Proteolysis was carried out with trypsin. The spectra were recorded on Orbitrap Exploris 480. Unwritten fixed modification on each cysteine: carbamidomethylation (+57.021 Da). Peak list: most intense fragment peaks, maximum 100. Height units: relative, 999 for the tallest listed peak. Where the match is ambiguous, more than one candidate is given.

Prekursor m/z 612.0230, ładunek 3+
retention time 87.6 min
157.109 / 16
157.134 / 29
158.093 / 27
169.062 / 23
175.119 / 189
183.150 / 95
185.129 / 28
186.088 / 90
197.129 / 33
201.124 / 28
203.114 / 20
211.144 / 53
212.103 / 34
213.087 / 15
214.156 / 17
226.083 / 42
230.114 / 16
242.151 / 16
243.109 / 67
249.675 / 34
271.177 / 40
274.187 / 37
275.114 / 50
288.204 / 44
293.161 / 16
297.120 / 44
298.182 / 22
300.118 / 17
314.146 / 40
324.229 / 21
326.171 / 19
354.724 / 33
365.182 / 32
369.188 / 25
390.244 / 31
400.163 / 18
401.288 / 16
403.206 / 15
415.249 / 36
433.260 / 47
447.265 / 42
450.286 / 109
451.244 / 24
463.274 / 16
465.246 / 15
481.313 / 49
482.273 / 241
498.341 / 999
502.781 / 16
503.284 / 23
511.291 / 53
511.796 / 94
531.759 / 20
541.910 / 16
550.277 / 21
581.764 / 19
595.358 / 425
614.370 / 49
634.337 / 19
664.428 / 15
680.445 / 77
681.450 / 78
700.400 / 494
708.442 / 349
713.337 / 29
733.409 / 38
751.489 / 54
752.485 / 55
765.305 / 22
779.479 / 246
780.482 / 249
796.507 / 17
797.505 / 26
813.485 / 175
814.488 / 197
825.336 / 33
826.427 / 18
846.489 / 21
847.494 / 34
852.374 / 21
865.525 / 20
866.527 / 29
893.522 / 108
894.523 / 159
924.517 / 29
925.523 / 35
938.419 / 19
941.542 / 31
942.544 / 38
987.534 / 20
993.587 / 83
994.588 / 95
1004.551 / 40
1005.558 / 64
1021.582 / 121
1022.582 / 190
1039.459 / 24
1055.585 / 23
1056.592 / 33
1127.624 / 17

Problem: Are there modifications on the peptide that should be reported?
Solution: No modifications to list.

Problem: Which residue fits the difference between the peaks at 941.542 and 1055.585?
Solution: Delta = 114.043; match: asparagine (N) (residue mass 114.043).

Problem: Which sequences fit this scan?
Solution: RPIDLIANQISDPILR
Confidence: confident
Next best: none

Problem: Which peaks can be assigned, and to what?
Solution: 157.109 y1-H2O | 157.134 int. IA-CO | 158.093 y1-NH3 | 175.119 y1 | 183.150 int. PI-CO | 185.129 int. IA | 186.088 int. AN | 201.124 int. IS | 211.144 int. PI | 213.087 int. DP | 214.156 int. QI-CO | 242.151 int. QI | 243.109 int. NQ | 249.675 y4^2 | 271.177 y2-NH3 | 288.204 y2 | 298.182 b5^2 | 300.118 int. SDP | 314.146 int. ANQ | 324.229 int. PIL | 326.171 int. PID | 354.724 b6^2 | 390.244 b7^2 | 401.288 y3 | 447.265 b8^2 | 465.246 b4-NH3 | 481.313 y4-NH3 | 482.273 b4 | 498.341 y4 | 502.781 b9-NH3^2 | 511.291 b9^2 | 595.358 b5 | 680.445 a6 | 700.400 y6 | 708.442 b6 | 751.489 a7 | 779.479 b7 | 780.482 b7 iso1 | 813.485 y7 | 865.525 a8 | 893.522 b8 | 924.517 y8-NH3 | 941.542 y8 | 993.587 a9 | 994.588 a9 iso1 | 1004.551 b9-NH3 | 1021.582 b9 | 1055.585 y9

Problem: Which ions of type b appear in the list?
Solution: b4, b5, b6, b7, b8 and b9.

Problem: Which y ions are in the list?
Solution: y1, y2, y3, y4, y6, y7, y8 and y9.

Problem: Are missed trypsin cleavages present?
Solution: No missed cleavages.

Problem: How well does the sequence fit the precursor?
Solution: Error 0.0 ppm vs. calculated m/z 612.0230.